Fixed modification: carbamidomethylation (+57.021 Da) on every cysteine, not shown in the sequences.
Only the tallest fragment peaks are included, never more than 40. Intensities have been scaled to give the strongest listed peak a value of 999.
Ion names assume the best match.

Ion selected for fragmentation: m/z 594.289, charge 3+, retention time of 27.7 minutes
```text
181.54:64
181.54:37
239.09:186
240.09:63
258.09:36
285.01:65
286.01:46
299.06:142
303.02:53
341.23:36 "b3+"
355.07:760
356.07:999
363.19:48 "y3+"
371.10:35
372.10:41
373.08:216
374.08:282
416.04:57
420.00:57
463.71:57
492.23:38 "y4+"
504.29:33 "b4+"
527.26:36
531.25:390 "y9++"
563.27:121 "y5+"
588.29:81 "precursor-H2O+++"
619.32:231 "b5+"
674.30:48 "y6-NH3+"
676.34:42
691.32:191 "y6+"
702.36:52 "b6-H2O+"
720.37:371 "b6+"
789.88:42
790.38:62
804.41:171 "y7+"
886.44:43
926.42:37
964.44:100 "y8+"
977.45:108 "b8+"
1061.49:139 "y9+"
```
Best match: RAIYDTPCIQAESEK (confident, 99%)
Calculated monoisotopic mass: 1779.8461 Da
Matched intensity: 38%
Bonds covered: 10 of 14
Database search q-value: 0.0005
Protein's organism: Homo sapiens
Measured neutral mass: 1779.845 Da
Peptide ends: one end was not made by the enzyme
Residues whose order the peaks leave open: R1-I3, S13-K15

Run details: Organism of origin: Homo sapiens. Recorded for this sample: treatment: in situ SDA crosslinking with UV; fraction: SEC fraction 9. Protease: trypsin. The mass spectrometer used for acquisition was Orbitrap Eclipse.